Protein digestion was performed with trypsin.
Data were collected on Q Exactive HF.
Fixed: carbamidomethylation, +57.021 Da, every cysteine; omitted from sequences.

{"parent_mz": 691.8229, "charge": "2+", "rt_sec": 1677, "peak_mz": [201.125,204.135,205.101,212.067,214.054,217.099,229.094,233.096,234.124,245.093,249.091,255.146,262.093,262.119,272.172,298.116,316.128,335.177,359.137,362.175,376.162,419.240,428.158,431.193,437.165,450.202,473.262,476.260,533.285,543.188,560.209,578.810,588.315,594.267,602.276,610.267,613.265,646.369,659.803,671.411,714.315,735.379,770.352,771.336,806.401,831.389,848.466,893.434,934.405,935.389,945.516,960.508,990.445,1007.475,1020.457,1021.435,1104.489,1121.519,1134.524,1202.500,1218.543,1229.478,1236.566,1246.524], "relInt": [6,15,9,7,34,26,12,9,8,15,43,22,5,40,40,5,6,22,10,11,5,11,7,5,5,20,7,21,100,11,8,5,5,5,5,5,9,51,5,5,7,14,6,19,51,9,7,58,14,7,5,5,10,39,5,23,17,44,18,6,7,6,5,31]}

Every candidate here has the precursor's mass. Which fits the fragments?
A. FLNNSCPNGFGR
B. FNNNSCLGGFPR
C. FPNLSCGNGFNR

B - FNNNSCLGGFPR. Per candidate, the matched b and y ions number 0 for A, 11 for B and 0 for C.

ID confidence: 99%
Fragment annotation: 272.172 y2; 419.240 y3; 476.260 y4; 533.285 y5; 646.369 y6; 806.401 y7; 893.434 y8; 1007.475 y9; 1121.519 y10; 262.119 b2; 376.162 b3; 255.146 y2-NH3; 990.445 y9-NH3; 1104.489 y10-NH3; 1218.543 y11-NH3; 245.093 b2-NH3; 359.137 b3-NH3; 560.209 b5-NH3; 234.124 a2; 229.094 int. NN; 298.116 int. NNS-H2O; 316.128 int. NNS